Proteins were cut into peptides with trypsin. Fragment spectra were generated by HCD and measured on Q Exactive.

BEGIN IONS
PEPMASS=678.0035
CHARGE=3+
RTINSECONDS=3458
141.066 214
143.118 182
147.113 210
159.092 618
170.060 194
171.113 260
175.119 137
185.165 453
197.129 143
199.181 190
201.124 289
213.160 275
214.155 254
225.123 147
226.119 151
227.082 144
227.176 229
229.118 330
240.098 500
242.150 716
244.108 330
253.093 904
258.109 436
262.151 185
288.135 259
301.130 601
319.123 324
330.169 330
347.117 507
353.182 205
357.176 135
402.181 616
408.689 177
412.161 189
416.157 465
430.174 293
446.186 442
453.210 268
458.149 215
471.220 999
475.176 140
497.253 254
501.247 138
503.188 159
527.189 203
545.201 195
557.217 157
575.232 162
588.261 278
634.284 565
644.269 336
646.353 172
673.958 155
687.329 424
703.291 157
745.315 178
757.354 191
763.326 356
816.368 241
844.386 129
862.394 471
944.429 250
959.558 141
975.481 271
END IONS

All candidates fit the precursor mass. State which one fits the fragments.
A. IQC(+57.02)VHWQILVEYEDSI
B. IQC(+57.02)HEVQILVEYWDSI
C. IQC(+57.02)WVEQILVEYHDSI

Which one? C, IQC(+57.02)WVEQILVEYHDSI. A count of matched b and y ions gives 3 for A, 2 for B and 11 for C.

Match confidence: confident, 99%
Ion assignments:
| m/z | ion |
|---|---|
| 159.092 | Imm-W |
| 201.124 | y2-H2O |
| 214.155 | a2 |
| 225.123 | b2-NH3 |
| 242.150 | b2 |
| 357.176 | int(VEQ) |
| 402.181 | b3 |
| 412.161 | int(EYH-H2O) |
| 416.157 | int(YHD) |
| 430.174 | int(EYH) |
| 446.186 | int(C(+57.02)WV) |
| 453.210 | y4-H2O |
| 471.220 | y4 |
| 475.176 | int(QC(+57.02)W) |
| 503.188 | int(YHDS) |
| 545.201 | int(EYHD) |
| 575.232 | int(C(+57.02)WVE) |
| 588.261 | b4 |
| 634.284 | y5 |
| 687.329 | b5 |
| 745.315 | y6-H2O |
| 763.326 | y6 |
| 816.368 | b6 |
| 844.386 | y7-H2O |
| 862.394 | y7 |
| 944.429 | b7 |
| 975.481 | y8 |